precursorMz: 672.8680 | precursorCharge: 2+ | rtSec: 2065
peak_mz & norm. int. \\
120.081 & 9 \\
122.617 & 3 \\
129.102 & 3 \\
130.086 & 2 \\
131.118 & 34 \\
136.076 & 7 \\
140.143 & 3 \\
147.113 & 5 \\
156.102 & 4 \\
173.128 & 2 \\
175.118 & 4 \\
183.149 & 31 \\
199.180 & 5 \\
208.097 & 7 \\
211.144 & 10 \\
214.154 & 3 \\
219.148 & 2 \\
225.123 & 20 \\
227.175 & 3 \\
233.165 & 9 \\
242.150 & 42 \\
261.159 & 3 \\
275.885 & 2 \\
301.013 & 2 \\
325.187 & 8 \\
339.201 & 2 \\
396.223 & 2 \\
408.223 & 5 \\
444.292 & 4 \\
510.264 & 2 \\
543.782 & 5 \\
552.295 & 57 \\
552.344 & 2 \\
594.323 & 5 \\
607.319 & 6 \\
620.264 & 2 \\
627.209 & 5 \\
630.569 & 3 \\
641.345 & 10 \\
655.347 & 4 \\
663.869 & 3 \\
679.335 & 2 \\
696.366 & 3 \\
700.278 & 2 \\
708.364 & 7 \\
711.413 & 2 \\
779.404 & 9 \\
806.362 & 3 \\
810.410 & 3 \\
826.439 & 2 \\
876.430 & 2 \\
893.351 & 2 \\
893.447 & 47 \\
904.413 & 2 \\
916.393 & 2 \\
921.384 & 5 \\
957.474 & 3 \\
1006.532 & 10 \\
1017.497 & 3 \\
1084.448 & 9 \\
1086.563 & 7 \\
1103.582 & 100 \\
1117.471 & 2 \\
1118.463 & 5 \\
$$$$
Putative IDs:
1. LQPINANK[Carboxymethyl]NFK (prob. 0.75)
Annotation:
imm(F) 120.081
y1-H2O+ 129.102
y1-NH3+ 130.086
y1+ 147.113
internal-PI-CO 183.149
internal-PI 211.144
a2+ 214.154
b2-NH3+ 225.123
b2+ 242.150
internal-PIN 325.187
b3+ 339.201
internal-PINA 396.223
y3+ 408.223
internal-PINAN 510.264
y9-NH3++ 543.782
y9++ 552.295
y4+ 594.323
internal-PINANK[Carboxymethyl] 696.366
y5+ 708.364
y6+ 779.404
y7+ 893.447
y8+ 1006.532
y9-NH3+ 1086.563
y9+ 1103.582

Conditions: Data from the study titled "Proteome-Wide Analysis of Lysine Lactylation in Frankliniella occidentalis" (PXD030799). Species sampled: Frankliniella sp. BIOUG14947-G11. Recorded for this sample: material: whole insect; extract: anti-lactyllysine immunoaffinity enrichment. Proteins were subjected to digestion with trypsin. The instrument in this experiment was Q Exactive HF; ions were fragmented by HCD.